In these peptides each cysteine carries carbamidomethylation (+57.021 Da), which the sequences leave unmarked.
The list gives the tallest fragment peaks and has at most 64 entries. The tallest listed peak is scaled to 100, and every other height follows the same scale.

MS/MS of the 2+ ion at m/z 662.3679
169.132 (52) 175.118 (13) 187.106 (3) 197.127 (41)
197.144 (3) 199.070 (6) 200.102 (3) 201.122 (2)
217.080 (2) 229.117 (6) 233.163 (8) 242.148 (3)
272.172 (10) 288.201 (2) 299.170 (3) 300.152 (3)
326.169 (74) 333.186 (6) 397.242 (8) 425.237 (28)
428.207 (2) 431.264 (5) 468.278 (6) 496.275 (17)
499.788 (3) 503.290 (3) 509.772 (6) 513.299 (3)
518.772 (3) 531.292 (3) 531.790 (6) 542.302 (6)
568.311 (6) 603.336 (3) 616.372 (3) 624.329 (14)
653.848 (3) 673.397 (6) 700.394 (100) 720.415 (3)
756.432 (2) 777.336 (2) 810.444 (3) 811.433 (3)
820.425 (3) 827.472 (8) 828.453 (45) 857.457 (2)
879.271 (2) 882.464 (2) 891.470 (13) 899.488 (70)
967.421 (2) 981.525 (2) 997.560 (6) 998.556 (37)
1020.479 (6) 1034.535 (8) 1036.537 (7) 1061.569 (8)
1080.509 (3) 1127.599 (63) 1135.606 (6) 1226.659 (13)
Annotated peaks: a_2 at 169.132 | y_1 at 175.118 | b_2 at 197.127 | internal SE-18 at 199.070 | internal AQ at 200.102 | internal VE-28 at 201.122 | internal SE at 217.080 | internal VE at 229.117 | y_2 at 288.201 | internal VAQ at 299.170 | internal EVA at 300.152 | b_3 at 326.169 | a_4 at 397.242 | b_4 at 425.237 | a_5 at 468.278 | b_5 at 496.275 | y_5 at 603.336 | b_6 at 624.329 | parent-17^2 at 653.848 | y_6 at 700.394 | y_7-18 at 810.444 | y_7-17 at 811.433 | y_7 at 828.453 | y_8-17 at 882.464 | y_8 at 899.488 | y_9-17 at 981.525 | y_9 at 998.556 | y_10 at 1127.599 | y_11 at 1226.659
Peptide call: PVEVAQPSEVLR, 99%
Modifications: none
Elemental formula: C58H98N16O19
Calculated monoisotopic mass: 1322.7194 Da
Mass error: +1.4 ppm
Intensity explained: 79%
Bonds covered: 9 of 11
Precursor neutral mass: 1322.721 Da

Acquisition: Sample species: Homo sapiens. Sample details: run type: fraction series; strain: Jurkat; material: cell lysate; extract: ubiquitinated peptides (COFRADIC enrichment); method: Q Exactive. Precursor fragmentation: HCD.